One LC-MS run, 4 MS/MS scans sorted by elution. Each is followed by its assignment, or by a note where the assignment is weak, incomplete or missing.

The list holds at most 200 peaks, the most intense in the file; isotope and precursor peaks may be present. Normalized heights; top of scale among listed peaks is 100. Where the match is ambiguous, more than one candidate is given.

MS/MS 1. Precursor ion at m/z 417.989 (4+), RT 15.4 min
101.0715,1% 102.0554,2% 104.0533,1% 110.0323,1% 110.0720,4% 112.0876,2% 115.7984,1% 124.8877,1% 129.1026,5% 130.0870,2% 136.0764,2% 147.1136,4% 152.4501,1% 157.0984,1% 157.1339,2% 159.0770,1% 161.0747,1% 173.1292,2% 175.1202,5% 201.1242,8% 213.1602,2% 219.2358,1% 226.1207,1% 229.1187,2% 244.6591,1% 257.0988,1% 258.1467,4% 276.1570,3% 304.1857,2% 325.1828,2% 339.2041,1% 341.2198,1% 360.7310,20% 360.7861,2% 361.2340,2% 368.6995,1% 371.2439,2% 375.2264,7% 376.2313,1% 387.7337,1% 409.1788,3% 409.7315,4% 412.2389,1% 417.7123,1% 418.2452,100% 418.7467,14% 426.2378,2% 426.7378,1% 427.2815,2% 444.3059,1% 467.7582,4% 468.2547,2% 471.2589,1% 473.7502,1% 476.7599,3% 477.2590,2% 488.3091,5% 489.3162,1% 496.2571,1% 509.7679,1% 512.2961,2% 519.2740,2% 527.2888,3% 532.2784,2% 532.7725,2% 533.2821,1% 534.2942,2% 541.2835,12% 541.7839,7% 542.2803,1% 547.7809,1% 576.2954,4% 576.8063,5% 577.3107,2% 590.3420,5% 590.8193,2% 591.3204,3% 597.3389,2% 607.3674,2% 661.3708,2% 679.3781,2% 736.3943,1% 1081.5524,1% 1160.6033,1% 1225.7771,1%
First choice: KGHRQPFTEVIVEK at M+1
Match confidence: confident
Theoretical neutral mass: 1666.9155 Da | Intensity explained: 27%
Annotated peaks: 101.0715 (immonium Q) | 102.0554 (immonium E) | 110.0720 (immonium H) | 112.0876 (immonium R-NH3) | 129.1026 (y1-H2O) | 130.0870 (y1-NH3) | 147.1136 (y1) | 244.6591 (y4++) | 258.1467 (y2-H2O) | 276.1570 (y2) | 375.2264 (y3) | 376.2313 (y3 isotope) | 426.2378 (b7++) | 426.7378 (b7++ isotope) | 467.7582 (b8-H2O++) | 476.7599 (b8++) | 477.2590 (b8++ isotope) | 488.3091 (y4) | 489.3162 (y4 isotope) | 532.2784 (b9-H2O++) | 532.7725 (b9-NH3++) | 541.2835 (b9++) | 541.7839 (b9++ isotope) | 542.2803 (b9++ 2nd isotope) | 590.8193 (b10++) | 591.3204 (b10++ isotope) | 1081.5524 (b9)

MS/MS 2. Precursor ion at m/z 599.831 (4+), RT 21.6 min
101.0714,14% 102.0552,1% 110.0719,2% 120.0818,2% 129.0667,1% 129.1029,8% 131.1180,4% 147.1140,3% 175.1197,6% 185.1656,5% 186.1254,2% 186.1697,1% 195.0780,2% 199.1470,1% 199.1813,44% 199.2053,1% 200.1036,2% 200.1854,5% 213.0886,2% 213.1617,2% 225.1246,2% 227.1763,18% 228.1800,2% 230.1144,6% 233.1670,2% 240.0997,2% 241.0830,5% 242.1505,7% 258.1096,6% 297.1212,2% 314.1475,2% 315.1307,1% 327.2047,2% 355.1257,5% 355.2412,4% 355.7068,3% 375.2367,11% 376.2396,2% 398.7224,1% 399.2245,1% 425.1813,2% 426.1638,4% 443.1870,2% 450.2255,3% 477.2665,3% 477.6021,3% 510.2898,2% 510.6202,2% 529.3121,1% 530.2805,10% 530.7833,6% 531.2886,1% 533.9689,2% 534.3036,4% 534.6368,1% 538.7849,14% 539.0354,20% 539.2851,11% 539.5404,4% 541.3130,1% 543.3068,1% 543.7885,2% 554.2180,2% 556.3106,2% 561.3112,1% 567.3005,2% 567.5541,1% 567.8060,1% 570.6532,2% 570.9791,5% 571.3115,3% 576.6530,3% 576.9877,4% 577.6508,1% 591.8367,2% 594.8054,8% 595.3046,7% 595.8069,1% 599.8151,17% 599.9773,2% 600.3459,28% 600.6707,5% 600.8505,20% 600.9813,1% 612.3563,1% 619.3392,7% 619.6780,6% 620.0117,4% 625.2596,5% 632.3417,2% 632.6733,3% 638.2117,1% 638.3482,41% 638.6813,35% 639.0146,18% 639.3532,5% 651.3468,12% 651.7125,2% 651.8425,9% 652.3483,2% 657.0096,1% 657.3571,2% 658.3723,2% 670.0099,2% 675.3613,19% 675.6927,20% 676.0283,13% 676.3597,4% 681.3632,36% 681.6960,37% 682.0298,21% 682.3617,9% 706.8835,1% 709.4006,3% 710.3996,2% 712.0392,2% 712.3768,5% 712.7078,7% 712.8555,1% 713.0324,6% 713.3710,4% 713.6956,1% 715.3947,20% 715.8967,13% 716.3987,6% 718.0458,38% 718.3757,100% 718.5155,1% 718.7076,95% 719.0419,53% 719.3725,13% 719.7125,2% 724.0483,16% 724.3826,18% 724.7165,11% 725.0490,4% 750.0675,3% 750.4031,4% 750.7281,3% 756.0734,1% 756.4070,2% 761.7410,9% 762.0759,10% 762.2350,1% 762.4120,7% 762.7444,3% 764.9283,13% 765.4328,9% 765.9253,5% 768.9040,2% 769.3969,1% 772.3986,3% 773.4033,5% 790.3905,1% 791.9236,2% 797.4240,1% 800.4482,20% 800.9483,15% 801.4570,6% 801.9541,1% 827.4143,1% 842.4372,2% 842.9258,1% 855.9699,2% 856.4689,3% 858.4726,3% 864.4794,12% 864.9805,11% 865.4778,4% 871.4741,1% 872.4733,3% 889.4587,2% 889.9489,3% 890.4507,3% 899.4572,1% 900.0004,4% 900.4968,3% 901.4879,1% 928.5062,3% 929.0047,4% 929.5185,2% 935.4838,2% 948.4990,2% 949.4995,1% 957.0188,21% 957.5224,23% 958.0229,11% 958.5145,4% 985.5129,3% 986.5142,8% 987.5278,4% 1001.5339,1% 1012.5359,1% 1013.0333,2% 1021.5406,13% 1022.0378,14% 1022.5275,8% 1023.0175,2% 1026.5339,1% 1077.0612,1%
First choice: ILQEGGAQAVKLEGGQEVAD[Methyl]TIR
Match confidence: possible
Alternative assignments: ILQEGGAQAVKLEGGQE[Methyl]VADTIR [unlikely]
Positional isomers that this scan does not fully resolve.
Annotated peaks, taking the likeliest candidate: 101.0714 (immonium Q) | 102.0552 (immonium E) | 129.0667 (internal-GA) | 175.1197 (y1) | 186.1254 (y3-H2O++) | 199.1813 (a2) | 200.1036 (internal-AQ) | 200.1854 (a2 isotope) | 227.1763 (b2) | 228.1800 (b2 isotope) | 230.1144 (internal-QE-CO) | 240.0997 (internal-QE-H2O) | 242.1505 (internal-LQ) | 258.1096 (internal-QE) | 297.1212 (internal-QEG-H2O) | 314.1475 (internal-GGAQ) | 315.1307 (internal-QEG) | 355.2412 (b3) | 477.2665 (y13+++) | 477.6021 (y13+++ isotope) | 510.2898 (y14+++) | 510.6202 (y14+++ isotope) | 530.2805 (y10++) | 530.7833 (y10++ isotope) | 531.2886 (y10++ 2nd isotope) | 533.9689 (y15+++) | 534.3036 (y15+++ isotope) | 534.6368 (y15+++ 2nd isotope) | 576.6530 (y16+++) | 576.9877 (y16+++ isotope) | 594.8054 (y11++) | 595.3046 (y11++ isotope) | 595.8069 (y11++ 2nd isotope) | 619.3392 (y18+++) | 619.6780 (y18+++ isotope) | 620.0117 (y18+++ 2nd isotope) | 638.3482 (y19+++) | 638.6813 (y19+++ isotope) | 639.0146 (y19+++ 2nd isotope) | 639.3532 (y19+++ 3rd isotope) | 651.3468 (y12++) | 651.8425 (y12++ isotope) | 652.3483 (y12++ 2nd isotope) | 681.3632 (y20+++) | 681.6960 (y20+++ isotope) | 682.0298 (y20+++ 2nd isotope) | 682.3617 (y20+++ 3rd isotope) | 706.8835 (y13-NH3++) | 715.3947 (y13++) | 715.8967 (y13++ isotope) | 716.3987 (y13++ 2nd isotope) | 724.0483 (y21+++) | 724.3826 (y21+++ isotope) | 724.7165 (y21+++ 2nd isotope) | 725.0490 (y21+++ 3rd isotope) | 761.7410 (y22+++) | 762.0759 (y22+++ isotope) | 762.4120 (y22+++ 2nd isotope) | 762.7444 (y22+++ 3rd isotope) | 764.9283 (y14++) | 765.4328 (y14++ isotope) | 797.4240 (b8) | 800.4482 (y15++) | 800.9483 (y15++ isotope) | 801.4570 (y15++ 2nd isotope) | 801.9541 (y15++ 3rd isotope) | 855.9699 (y16-NH3++) | 856.4689 (y16-NH3++ isotope) | 864.4794 (y16++) | 864.9805 (y16++ isotope) | 865.4778 (y16++ 2nd isotope) | 900.0004 (y17++) | 900.4968 (y17++ isotope) | 928.5062 (y18++) | 929.0047 (y18++ isotope) | 948.4990 (y19-NH3++) | 957.0188 (y19++) | 957.5224 (y19++ isotope) | 958.0229 (y19++ 2nd isotope) | 985.5129 (y9-NH3) | 1012.5359 (y20-H2O++) | 1013.0333 (y20-H2O++ isotope) | 1021.5406 (y20++) | 1022.0378 (y20++ isotope) | 1077.0612 (y21-NH3++)

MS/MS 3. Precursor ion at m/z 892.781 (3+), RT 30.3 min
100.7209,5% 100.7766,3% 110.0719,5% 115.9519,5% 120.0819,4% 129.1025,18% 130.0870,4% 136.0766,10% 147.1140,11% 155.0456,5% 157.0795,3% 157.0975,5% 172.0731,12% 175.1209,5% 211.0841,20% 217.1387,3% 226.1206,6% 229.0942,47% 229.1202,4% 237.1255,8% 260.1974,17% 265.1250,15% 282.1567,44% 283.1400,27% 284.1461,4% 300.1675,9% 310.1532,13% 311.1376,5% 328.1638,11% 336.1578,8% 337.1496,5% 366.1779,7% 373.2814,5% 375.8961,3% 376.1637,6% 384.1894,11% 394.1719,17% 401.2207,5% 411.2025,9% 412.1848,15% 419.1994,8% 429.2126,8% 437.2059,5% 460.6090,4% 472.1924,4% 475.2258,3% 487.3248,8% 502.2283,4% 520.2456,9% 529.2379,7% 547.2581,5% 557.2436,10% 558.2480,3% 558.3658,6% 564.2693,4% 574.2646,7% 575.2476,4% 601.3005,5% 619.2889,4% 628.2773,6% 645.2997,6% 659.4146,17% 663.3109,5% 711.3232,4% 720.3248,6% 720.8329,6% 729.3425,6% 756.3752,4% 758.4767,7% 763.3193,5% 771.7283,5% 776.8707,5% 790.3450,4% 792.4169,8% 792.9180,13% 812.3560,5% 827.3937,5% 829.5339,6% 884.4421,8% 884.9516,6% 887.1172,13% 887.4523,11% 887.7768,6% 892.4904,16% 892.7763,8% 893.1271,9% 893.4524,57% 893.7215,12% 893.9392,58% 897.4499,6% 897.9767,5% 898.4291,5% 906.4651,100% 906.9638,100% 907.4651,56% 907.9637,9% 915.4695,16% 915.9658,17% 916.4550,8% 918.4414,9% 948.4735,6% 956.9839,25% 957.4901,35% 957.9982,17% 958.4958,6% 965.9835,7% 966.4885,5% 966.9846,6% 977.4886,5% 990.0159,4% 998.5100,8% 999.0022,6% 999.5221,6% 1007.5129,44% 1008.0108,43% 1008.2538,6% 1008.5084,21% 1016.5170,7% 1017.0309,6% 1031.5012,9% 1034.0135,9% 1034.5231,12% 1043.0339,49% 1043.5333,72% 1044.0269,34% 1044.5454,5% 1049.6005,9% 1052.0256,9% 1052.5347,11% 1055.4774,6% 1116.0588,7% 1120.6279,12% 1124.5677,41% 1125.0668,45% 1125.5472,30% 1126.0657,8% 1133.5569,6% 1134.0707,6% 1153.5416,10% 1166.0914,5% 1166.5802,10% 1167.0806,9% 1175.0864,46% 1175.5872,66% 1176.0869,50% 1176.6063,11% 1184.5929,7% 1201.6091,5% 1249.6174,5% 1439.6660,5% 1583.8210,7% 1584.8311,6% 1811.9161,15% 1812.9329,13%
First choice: no reliable match

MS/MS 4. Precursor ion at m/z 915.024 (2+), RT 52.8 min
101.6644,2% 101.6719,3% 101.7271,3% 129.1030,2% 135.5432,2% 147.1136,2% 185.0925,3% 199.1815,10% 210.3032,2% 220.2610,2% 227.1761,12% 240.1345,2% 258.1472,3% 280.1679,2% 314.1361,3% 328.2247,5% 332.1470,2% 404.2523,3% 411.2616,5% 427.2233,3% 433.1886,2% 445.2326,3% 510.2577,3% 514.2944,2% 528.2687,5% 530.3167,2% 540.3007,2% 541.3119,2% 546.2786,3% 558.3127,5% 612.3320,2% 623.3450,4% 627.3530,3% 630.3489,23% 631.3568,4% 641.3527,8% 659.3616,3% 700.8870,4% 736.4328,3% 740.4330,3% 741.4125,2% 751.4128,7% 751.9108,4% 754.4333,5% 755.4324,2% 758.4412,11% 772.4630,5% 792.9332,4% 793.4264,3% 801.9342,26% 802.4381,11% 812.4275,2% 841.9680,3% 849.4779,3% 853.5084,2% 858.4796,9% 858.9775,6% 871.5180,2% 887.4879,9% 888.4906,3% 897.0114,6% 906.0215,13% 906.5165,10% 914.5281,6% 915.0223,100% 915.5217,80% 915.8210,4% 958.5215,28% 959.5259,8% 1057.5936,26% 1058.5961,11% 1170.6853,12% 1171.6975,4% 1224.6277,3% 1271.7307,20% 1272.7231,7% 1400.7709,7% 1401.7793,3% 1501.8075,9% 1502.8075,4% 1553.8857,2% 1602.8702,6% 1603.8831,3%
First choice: ILTTETLVAEKPEKEK
Match confidence: confident
Theoretical neutral mass: 1828.0193 Da | Intensity explained: 88% | Specificity: one end was not made by the enzyme
Annotated peaks: 129.1030 (y1-H2O) | 147.1136 (y1) | 199.1815 (a2) | 227.1761 (b2) | 258.1472 (y2-H2O) | 314.1361 (internal-TTE-H2O) | 328.2247 (b3) | 332.1470 (internal-TTE) | 404.2523 (y3) | 411.2616 (b4-H2O) | 445.2326 (internal-LTTE) | 540.3007 (b5-H2O) | 558.3127 (b5) | 612.3320 (y5-H2O) | 630.3489 (y5) | 631.3568 (y5 isotope) | 641.3527 (b6-H2O) | 659.3616 (b6) | 700.8870 (y12++) | 740.4330 (y6-H2O) | 741.4125 (y6-NH3) | 751.4128 (y13++) | 751.9108 (y13++ isotope) | 754.4333 (b7-H2O) | 755.4324 (b7-H2O isotope) | 758.4412 (y6) | 792.9332 (y14-H2O++) | 801.9342 (y14++) | 802.4381 (y14++ isotope) | 841.9680 (b15++) | 849.4779 (y15-H2O++) | 853.5084 (b8-H2O) | 858.4796 (y15++) | 858.9775 (y15++ isotope) | 871.5180 (b8) | 887.4879 (y7) | 888.4906 (y7 isotope) | 906.0215 (precursor-H2O++) | 906.5165 (precursor-H2O++ isotope) | 915.0223 (precursor++) | 915.5217 (precursor++ isotope) | 958.5215 (y8) | 959.5259 (y8 isotope) | 1057.5936 (y9) | 1058.5961 (y9 isotope) | 1170.6853 (y10) | 1171.6975 (y10 isotope) | 1271.7307 (y11) | 1272.7231 (y11 isotope) | 1400.7709 (y12) | 1401.7793 (y12 isotope) | 1501.8075 (y13) | 1502.8075 (y13 isotope) | 1553.8857 (b14) | 1602.8702 (y14) | 1603.8831 (y14 isotope)

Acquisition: The sample was obtained from Desulfofundulus sp. TPOSR. Sample conditions: strain: TPOSR (DSM 110707); genome: GCF_011393055.1; material: cells; treatment: lactate (20 mM) as electron donor; time: mid-exponential phase. enzyme=trypsin. The spectra come from Orbitrap Exploris 480, and fragmentation was by HCD.